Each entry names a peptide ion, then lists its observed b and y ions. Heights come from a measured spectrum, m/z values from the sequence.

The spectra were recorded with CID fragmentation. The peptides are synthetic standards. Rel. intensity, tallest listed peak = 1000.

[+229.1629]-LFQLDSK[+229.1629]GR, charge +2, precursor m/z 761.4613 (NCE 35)
343.2543 [120] b1
490.3227 [90] b2
589.3983 [20] y3
590.3378 [100] y8++
618.3813 [110] b3
645.8947 [40] b7++
674.4055 [50] b8++
676.4304 [980] y4
731.4653 [430] b4
791.4573 [80] y5
846.4922 [1000] b5
904.5413 [80] y6
933.5243 [10] b6
1032.6000 [90] y7
1179.6683 [190] y8
1290.7822 [20] b7
1347.8037 [70] b8

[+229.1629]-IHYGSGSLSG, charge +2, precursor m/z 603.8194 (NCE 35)
276.1554 [25] y3
343.2543 [38] b1
394.2186 [38] b5++
420.2089 [12] y5
422.7294 [137] b6++
466.2454 [625] b7++
480.3132 [200] b2
507.2409 [62] y6
522.7874 [288] b8++
564.2624 [75] y7
566.3034 [1000] b9++
643.3765 [100] b3
700.3979 [88] b4
727.3257 [112] y8
787.4300 [62] b5
844.4515 [62] b6
864.3846 [25] y9
931.4835 [75] b7
1044.5675 [25] b8

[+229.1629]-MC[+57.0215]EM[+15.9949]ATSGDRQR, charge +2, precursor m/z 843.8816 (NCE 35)
303.1775 [250] y2
459.2786 [1000] y3
650.2839 [250] b3
797.3193 [250] b4
1228.4846 [1000] b9

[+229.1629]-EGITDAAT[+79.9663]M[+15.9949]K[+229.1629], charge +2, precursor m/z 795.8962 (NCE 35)
359.2128 [120] b1
376.2757 [120] y1
416.2343 [50] b2
523.3112 [470] y2
529.3184 [170] b3
588.2827 [10] y8++
630.3660 [100] b4
704.3251 [40] y3
745.3929 [1000] b5
775.3622 [40] y4
816.4301 [120] b6
846.3994 [350] y5
887.4672 [130] b7
961.4263 [60] y6
1062.4740 [70] y7
1175.5581 [10] y8
1215.5166 [20] b9
1232.5795 [60] y9

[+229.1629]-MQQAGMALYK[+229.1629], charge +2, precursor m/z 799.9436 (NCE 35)
361.2107 [93] b1
376.2757 [1000] y1
427.7540 [37] y5++
456.2647 [74] y6++
489.2693 [481] b2
491.7833 [19] y7++
539.3391 [463] y2
555.8126 [37] y8++
617.3278 [315] b3
619.8419 [37] y9++
652.4232 [333] y3
688.3650 [241] b4
723.4603 [278] y4
745.3864 [222] b5
854.5007 [93] y5
876.4269 [370] b6
911.5222 [315] y6
947.4641 [222] b7
982.5593 [315] y7
1060.5481 [389] b8
1110.6179 [130] y8
1223.6115 [537] b9
1238.6765 [130] y9

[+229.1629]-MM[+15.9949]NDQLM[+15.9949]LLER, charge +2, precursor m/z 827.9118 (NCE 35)
304.1616 [29] y2
361.2107 [174] b1
417.2456 [43] y3
508.2461 [58] b2
530.3297 [145] y4
622.2890 [58] b3
647.8101 [14] y10++
677.3651 [87] y5
737.3160 [1000] b4
790.4492 [58] y6
865.3745 [101] b5
918.5077 [841] y7
978.4586 [145] b6
1033.5347 [72] y8
1125.4940 [101] b7
1147.5776 [72] y9
1238.5781 [87] b8
1294.6130 [72] y10
1351.6621 [58] b9
1480.7047 [217] b10

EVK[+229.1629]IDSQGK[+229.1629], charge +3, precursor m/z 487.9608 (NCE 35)
217.1522 [21] y2++
229.1183 [73] b2
281.1815 [62] y3++
293.6917 [62] b3++
324.6975 [104] y4++
350.2338 [62] b4++
376.2757 [229] y1
382.2110 [83] y5++
407.7472 [115] b5++
433.2972 [1000] y2
438.7531 [94] y6++
451.2632 [135] b6++
515.2925 [146] b7++
543.8033 [52] b8++
561.3558 [177] y3
586.3762 [229] b3
617.3820 [219] y7++
648.3878 [219] y4
666.9162 [31] y8++
699.4603 [83] b4
763.4147 [115] y5
814.4872 [83] b5
901.5192 [21] b6

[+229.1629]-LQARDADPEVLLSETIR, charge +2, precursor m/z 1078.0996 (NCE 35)
471.3128 [10] b2
698.4510 [20] b4
719.3986 [10] b11++
729.3777 [10] y13++
775.9406 [10] b12++
813.4780 [60] b5
842.9468 [10] y15++
884.5151 [10] b6
906.9761 [10] y16++
930.5618 [50] y8
934.5018 [10] b15++
991.0438 [20] b16++
999.5421 [1000] b7
1059.6045 [50] y9
1156.6572 [950] y10
1225.6375 [10] b9
1342.7213 [50] y12
1457.7482 [20] y13
1766.9486 [10] b14
1981.0803 [10] b16

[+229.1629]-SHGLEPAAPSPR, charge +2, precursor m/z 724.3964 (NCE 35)
272.1717 [30] y2
299.6690 [20] y6++
317.2022 [110] b1
359.2037 [10] y3
425.7346 [10] b6++
454.2611 [110] b2
456.2565 [130] y4
461.2532 [30] b7++
496.7718 [40] b8++
511.2826 [130] b3
527.2936 [70] y5
545.2982 [20] b9++
566.2989 [110] y11++
598.3307 [20] y6
624.3667 [240] b4
637.3406 [20] b11++
695.3835 [1000] y7
753.4092 [760] b5
824.4261 [160] y8
850.4620 [20] b6
921.4991 [80] b7
937.5101 [80] y9
992.5363 [250] b8
994.5316 [300] y10
1131.5906 [220] y11
1176.6211 [30] b10
1273.6738 [60] b11